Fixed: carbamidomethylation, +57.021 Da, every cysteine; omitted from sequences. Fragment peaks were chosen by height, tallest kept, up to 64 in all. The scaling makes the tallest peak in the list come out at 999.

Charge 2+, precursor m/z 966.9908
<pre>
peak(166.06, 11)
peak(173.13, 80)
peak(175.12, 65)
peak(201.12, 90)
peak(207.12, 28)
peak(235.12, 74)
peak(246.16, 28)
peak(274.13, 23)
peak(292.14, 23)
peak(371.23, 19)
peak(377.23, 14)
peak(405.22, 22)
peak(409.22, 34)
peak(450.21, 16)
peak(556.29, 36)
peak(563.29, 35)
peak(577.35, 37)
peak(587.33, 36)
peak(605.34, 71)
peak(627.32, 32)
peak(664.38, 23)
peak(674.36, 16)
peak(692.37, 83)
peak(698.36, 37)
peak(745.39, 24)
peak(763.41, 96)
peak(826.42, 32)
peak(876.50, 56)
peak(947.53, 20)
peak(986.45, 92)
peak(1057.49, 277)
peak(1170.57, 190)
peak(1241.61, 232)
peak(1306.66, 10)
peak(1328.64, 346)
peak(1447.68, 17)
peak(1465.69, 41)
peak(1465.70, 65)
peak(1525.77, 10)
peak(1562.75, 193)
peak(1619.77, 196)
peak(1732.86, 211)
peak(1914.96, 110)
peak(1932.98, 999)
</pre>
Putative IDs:
  SILGPHSAIACQAAFYAR 0.99
Formula: C86H133N25O24S | Error: -0.3 ppm | Matched intensity: 94% | Bond coverage: 16 of 17 | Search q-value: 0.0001 | Observed mass: 1931.967 Da
Peaks accounted for: y1 +R 175.12, y2 +A 246.16, y3 +Y 409.22, y4 +F 556.29, y5 +A 627.32, y6 +A 698.36, y7 +Q 826.42, y8 +C 986.45, y9 +A 1057.49, y10 +I 1170.57, y11 +A 1241.61, y12 +S 1328.64, y13 +H 1465.70, y14 +P 1562.75, y15 +G 1619.77, y16 +L 1732.86, b2 +SI 201.12, b4 +LG 371.23, b6 +PH 605.34, b7 +S 692.37, b8 +A 763.41, b9 +I 876.50, b10 +A 947.53, b13 +CQA 1306.66, y13-H2O 1447.68, b6-H2O 587.33, b7-H2O 674.36, b8-H2O 745.39, a2 173.13, a6 577.35, a7 664.38, prec 1932.98, int PH-CO 207.12, int PH 235.12, int GPH 292.14, int LGPH 405.22

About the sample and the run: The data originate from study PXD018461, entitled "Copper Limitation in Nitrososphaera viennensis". Sample species: Nitrososphaera viennensis EN76. Experimental condition: strain: EN76; material: cells; treatment: copper limitation (TETA chelator); time: 13 days; extract: TRIzol protein extract. The peptides result from digestion with trypsin. Mass spectrometer: Q Exactive Plus. Multiply charged fragments may be listed at their singly charged m/z, since the data were charge-deconvoluted.